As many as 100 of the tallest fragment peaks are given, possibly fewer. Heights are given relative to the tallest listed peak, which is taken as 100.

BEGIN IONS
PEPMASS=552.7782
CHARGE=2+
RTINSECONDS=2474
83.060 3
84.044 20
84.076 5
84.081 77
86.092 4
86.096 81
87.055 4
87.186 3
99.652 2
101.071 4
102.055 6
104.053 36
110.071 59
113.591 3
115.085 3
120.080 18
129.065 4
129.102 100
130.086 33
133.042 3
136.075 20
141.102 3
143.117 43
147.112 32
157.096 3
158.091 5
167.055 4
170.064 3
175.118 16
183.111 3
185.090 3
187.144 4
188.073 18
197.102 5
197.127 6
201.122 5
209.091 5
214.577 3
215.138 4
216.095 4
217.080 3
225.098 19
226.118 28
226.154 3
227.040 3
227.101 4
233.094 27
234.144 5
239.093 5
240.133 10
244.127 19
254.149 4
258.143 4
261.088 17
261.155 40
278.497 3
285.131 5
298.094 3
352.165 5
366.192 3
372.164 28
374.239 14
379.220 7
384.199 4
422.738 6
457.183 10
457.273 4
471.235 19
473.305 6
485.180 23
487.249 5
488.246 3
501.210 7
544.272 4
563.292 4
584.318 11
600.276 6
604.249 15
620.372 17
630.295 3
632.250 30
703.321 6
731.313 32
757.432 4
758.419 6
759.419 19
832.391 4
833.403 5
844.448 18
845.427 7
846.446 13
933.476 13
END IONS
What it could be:
- MESHFVINK 99%
Molecular formula: C49H77N13O14S; Calculated mass: 1103.5434 Da; Mass error: -1.4 ppm; Explained intensity: 69%; Stretches of unproven order: none
Ion assignments: [(147.112, "y1"), (261.155, "y2"), (374.239, "y3"), (473.305, "y4"), (620.372, "y5"), (757.432, "y6"), (379.220, "y6++"), (422.738, "y7++"), (487.249, "y8++"), (261.088, "b2"), (485.180, "b4"), (632.250, "b5"), (731.313, "b6"), (129.102, "y1-H2O"), (130.086, "y1-NH3"), (244.127, "y2-NH3"), (233.094, "a2"), (457.183, "a4"), (604.249, "a5"), (703.321, "a6"), (544.272, "precursor-NH3++"), (197.102, "internal SH-CO"), (217.080, "internal ES"), (225.098, "internal SH"), (285.131, "internal HF"), (372.164, "internal SHF"), (384.199, "internal HFV"), (471.235, "internal SHFV"), (501.210, "internal ESHF"), (84.044, "imm E-H2O"), (84.081, "imm K-NH3"), (86.096, "imm L/I"), (87.055, "imm N"), (102.055, "imm E"), (104.053, "imm M"), (110.071, "imm H"), (120.080, "imm F")]

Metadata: Sample origin: Mytilus edulis. Sample conditions: material: digestive gland mitochondria; extract: phosphoprotein enrichment; treatment: normoxic control. Peptides were produced with trypsin as the protease. Instrument: Q Exactive.